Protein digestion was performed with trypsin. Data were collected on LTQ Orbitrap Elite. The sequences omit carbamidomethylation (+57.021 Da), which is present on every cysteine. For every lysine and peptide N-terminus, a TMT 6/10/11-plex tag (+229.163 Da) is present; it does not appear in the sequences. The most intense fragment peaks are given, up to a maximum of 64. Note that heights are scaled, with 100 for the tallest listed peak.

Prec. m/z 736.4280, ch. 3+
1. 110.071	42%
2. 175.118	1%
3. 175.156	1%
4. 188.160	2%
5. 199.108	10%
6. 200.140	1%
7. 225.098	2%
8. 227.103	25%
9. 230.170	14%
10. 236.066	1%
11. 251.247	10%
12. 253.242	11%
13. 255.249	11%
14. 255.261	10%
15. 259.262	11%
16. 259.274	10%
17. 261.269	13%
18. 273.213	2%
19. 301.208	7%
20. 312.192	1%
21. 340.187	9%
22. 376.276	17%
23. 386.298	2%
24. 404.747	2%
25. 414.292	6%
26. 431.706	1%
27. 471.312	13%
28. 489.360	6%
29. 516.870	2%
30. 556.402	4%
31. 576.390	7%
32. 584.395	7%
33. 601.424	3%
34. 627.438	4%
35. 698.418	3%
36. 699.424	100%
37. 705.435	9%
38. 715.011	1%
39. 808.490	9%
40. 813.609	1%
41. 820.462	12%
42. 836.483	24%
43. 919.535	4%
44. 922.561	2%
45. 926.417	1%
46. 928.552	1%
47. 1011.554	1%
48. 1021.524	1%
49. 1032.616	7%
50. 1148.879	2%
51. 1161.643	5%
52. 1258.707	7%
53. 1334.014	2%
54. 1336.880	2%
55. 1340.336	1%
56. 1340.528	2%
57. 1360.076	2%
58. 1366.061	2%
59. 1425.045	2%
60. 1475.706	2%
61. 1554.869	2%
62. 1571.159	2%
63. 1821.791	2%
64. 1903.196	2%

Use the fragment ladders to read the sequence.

The neutral mass is 2206.262 Da for the 3+ precursor at m/z 736.4280.

y series, reading in from the C-terminus, initial value water plus a proton (19.018):
y1 376.276: +357.258 = K(+229.16)
y2 489.360: +113.084 = L/I
y3 576.390: +87.030 = S
y4 705.435: +129.045 = E
y5 820.462: +115.027 = D
y6 919.535: +99.073 = V
y7 1032.616: +113.081 = L/I
y9 1258.707: +226.091 = maybe E + P; order not shown
Step from the final y ion to the whole peptide (MH+): 948.56 = a stretch of undetermined residues

b-ion series, N-terminus onward, starting at 1.007 (a proton):
b1 301.208: +300.201 = A with the terminal +229.16
b2 414.292: +113.084 = L/I
b3 471.312: +57.020 = G
b4 584.395: +113.083 = L/I
b5 699.424: +115.029 = D
b6 836.483: +137.059 = H

From b 836.483, y 1258.707 and the neutral mass: 113.09 = L/I

These steps get as far as ALGLDHL[gap 226.091]LVDESLK, leaving the gaps open. Any L could be I.

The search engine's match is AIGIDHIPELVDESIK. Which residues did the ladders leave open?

- PE: calculated 226.095, observed 226.091
Its calculated mass is 2206.261 Da, and the precursor gives 2206.262.

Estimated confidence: 99%
Peak assignments: 110.071 = imm(H); 199.108 = int PE-28; 227.103 = int PE; 230.170 = tag ion; 273.213 = a1; 301.208 = b1; 340.187 = int IPE; 376.276 = y1; 386.298 = a2; 414.292 = b2; 471.312 = b3; 489.360 = y2; 556.402 = a4; 576.390 = y3; 584.395 = b4; 699.424 = b5; 705.435 = y4; 808.490 = a6; 820.462 = y5; 836.483 = b6; 919.535 = y6; 1032.616 = y7; 1258.707 = y9